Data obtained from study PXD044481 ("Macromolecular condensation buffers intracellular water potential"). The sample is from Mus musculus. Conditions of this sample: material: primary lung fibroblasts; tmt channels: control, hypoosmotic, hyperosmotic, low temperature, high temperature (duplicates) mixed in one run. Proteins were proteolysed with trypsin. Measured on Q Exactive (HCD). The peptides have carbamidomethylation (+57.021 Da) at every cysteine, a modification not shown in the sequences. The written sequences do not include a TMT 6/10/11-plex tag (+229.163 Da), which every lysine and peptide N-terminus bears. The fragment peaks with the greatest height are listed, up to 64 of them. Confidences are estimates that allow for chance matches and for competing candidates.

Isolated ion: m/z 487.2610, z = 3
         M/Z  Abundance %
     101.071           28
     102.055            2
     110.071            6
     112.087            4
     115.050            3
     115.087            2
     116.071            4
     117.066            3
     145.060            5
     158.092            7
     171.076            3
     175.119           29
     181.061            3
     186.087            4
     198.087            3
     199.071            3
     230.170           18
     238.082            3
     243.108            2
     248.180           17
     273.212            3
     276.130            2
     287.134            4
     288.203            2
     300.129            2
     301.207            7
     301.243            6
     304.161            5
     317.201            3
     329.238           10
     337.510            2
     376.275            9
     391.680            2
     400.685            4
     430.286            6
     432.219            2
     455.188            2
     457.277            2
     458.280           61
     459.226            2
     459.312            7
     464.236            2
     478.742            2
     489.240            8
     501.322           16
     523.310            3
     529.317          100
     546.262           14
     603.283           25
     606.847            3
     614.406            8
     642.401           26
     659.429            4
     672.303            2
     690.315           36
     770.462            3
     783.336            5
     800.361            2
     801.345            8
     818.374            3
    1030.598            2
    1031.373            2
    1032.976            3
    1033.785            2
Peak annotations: y1 = 175.119 | y2 = 304.161 | y3 = 432.219 | y4 = 489.240 | y5 = 546.262 | y6 = 603.283 | y7 = 690.315 | y8 = 818.374 | b1 = 329.238 | b2 = 458.280 | b3 = 529.317 | b4 = 642.401 | b5 = 770.462 | y1-NH3 = 158.092 | y2-NH3 = 287.134 | y7-H2O = 672.303 | y8-H2O = 800.361 | y8-NH3 = 801.345 | y8-H2O++ = 400.685 | a1 = 301.243 | a2 = 430.286 | a3 = 501.322 | a4 = 614.406 | int(GG) = 115.050 | int(SG-CO) = 117.066 | int(SG) = 145.060 | int(GQ) = 186.087 | int(GGQ) = 243.108 | int(GGGQ) = 300.129 | immonium Q = 101.071 | immonium E = 102.055 | immonium R-NH3 = 112.087 | whole tag = 230.170
Peptide call: VEALQSGGGQER
Match confidence: almost certain, 99%
Modifications: only the fixed ones; Mass error: -1.2 ppm; Matched intensity: 80%; Bonds covered: 11 of 11; Protein match: Cysteine desulfurase (Nfs1, Q9Z1J3); Location: 280-291; Measured neutral mass: 1458.761 Da; Order not fixed by the main ion series: none